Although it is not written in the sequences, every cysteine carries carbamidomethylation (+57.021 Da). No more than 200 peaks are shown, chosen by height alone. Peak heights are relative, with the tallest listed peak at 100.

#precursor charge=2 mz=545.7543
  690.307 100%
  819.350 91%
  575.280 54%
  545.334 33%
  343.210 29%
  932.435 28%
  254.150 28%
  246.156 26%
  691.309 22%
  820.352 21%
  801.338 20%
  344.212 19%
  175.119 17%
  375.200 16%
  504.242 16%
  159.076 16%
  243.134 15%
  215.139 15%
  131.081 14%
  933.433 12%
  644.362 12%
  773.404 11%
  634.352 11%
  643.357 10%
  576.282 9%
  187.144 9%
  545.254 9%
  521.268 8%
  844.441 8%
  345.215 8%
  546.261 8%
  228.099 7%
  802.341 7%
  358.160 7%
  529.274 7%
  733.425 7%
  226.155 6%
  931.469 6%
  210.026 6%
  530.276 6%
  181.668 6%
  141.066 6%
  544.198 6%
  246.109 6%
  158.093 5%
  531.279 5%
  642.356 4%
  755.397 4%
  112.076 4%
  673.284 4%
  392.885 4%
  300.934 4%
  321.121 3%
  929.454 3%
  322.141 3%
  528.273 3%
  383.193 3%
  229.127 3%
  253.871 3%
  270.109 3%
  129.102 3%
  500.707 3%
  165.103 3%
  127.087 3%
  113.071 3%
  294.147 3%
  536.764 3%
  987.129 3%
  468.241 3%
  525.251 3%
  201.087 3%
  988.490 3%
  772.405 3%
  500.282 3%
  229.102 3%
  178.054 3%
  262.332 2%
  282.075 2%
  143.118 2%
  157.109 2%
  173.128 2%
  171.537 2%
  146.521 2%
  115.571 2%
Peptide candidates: {"GTLEDAEEAR": 0.99}
Mods: none
Mass error: +0.2 ppm
Explained intensity: 63%
Bonds covered: 8 of 9
Source protein: Antitoxin HigA1 (higA1, P9WJA7)
Organism: Mycobacterium tuberculosis
Precursor neutral mass: 1089.494 Da
Order not shown by the fragments: G1-T2
Annotation: 175.119 -> y1+, 246.156 -> y2+, 375.200 -> y3+, 504.242 -> y4+, 575.280 -> y5+, 690.307 -> y6+, 819.350 -> y7+, 932.435 -> y8+, 159.076 -> b2+, 157.109 -> y1-H2O+, 158.093 -> y1-NH3+, 229.127 -> y2-NH3+, 673.284 -> y6-NH3+, 801.338 -> y7-H2O+, 141.066 -> b2-H2O+, 254.150 -> b3-H2O+, 383.193 -> b4-H2O+, 131.081 -> a2+, 187.144 -> int(TL-CO), 201.087 -> int(AE), 215.139 -> int(TL), 243.134 -> int(LE), 358.160 -> int(LED), 576.282 -> y5+ M+1, 691.309 -> y6+ M+1, 802.341 -> y7-H2O+ M+1, 820.352 -> y7+ M+1, 933.433 -> y8+ M+1
Another precursor seems to contribute: TGSAELADPAR (2+, m/z 544.27): 246.109 -> b3+, 343.210 -> y3+, 529.274 -> y5+, 642.356 -> y6+

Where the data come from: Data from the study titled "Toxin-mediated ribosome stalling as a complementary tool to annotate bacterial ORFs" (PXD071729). Sample from Mycobacterium tuberculosis H37Rv. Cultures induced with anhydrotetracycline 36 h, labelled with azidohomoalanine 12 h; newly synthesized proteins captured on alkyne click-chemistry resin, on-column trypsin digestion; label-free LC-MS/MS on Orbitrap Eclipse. Protease used: trypsin. Instrument of acquisition: Orbitrap Eclipse.